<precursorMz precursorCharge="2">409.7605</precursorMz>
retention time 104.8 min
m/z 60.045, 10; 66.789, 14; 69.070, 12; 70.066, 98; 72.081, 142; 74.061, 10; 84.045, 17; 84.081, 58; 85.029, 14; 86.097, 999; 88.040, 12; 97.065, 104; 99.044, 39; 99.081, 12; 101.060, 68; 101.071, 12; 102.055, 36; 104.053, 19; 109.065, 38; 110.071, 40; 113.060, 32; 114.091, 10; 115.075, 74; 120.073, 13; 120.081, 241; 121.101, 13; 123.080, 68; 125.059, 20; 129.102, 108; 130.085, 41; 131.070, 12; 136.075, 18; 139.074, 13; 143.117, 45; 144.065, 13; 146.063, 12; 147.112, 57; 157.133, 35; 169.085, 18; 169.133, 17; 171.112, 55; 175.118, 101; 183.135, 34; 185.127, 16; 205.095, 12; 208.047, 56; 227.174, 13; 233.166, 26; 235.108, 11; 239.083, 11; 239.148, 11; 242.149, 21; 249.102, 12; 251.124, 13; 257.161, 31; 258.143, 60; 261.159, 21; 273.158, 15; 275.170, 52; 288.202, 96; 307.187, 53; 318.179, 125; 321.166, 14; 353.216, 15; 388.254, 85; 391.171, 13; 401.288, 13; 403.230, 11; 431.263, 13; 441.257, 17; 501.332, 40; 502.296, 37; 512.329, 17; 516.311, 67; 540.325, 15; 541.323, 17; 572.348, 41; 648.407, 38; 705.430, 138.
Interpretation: LGFLLQK (99%)
Modified residues: none
Chemical formula: C40H67N9O9
Monoisotopic mass: 817.5062 Da
Bond coverage: 6 of 6
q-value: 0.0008
Protein: Regulator of G-protein signaling 4 (Rgs4, O08899)
Organism: Mus musculus
Measured neutral mass: 817.506 Da
Stretches of unproven order: none
Peak labels: immonium Q-NH3 = 84.045; immonium K-NH3 = 84.081; immonium L/I = 86.097; immonium Q = 101.071; immonium F = 120.081; y_1-H2O = 129.102; y_1-NH3 = 130.085; a_2 = 143.117; y_1 = 147.112; b_2 = 171.112; int GF = 205.095; int LL = 227.174; int FL-CO = 233.166; int LQ = 242.149; y_2-H2O = 257.161; y_2-NH3 = 258.143; int FL = 261.159; y_2 = 275.170; b_3 = 318.179; y_6²⁺ = 353.216; y_3 = 388.254; b_4 = 431.263; y_4 = 501.332; y_5 = 648.407; y_6 = 705.430

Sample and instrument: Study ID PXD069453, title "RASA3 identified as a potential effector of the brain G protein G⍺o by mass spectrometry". The sample was prepared from Mus musculus. Experimental condition: material: whole brain lysate immunoprecipitate; treatment: anti-Gαo IP, GDP; dose: 100 µM nucleotide; extract: gel plug in-gel tryptic digest. The peptides come from proteins digested with trypsin. MS used: Q Exactive Plus.